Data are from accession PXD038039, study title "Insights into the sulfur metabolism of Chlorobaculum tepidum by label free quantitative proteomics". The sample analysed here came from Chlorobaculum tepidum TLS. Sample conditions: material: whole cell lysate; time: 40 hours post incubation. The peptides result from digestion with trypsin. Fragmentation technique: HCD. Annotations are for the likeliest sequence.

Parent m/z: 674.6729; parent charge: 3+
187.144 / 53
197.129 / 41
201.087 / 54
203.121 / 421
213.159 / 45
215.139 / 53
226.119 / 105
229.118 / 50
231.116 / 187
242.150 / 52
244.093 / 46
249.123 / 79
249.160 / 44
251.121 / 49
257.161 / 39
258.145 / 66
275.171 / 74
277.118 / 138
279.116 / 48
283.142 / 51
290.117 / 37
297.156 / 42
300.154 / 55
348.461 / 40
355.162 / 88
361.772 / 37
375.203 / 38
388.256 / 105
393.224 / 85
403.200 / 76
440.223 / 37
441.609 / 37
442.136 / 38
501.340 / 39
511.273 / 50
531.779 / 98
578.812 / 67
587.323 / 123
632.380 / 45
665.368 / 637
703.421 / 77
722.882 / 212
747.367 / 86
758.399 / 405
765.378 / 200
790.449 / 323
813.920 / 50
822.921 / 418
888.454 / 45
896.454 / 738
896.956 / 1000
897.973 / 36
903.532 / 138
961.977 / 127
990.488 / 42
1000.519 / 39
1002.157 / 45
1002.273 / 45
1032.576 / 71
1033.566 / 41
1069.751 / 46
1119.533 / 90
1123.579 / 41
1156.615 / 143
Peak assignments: 896.956 y16 2+ isotope, 896.454 y16 2+, 665.368 y12 2+, 203.121 a2, 822.921 y15 2+, 758.399 y14 2+, 722.882 y13 2+, 231.116 b2, 1156.615 y10-NH3, 277.118 internal FE, 961.977 y17 2+, 587.323 y10 2+, 393.224 y3, 249.123 internal FE-CO, 578.812 y10-NH3 2+, 300.154 internal EVA, 201.087 internal EA, 229.118 internal EV, 813.920 y15-H2O 2+, 251.121 internal MF-CO, 279.116 internal MF, 244.093 internal ADG, 197.129 internal VP
Ranking:
1. VMFEADGVPREVAVEAFR	90%
Chemical formula: C90H140N24O27S
Calculated mass: 2021.0040 Da
Matched intensity: 65%
Cleavages seen: 8 of 17
Protein's organism: Chlorobaculum tepidum
Observed mass: 2020.997 Da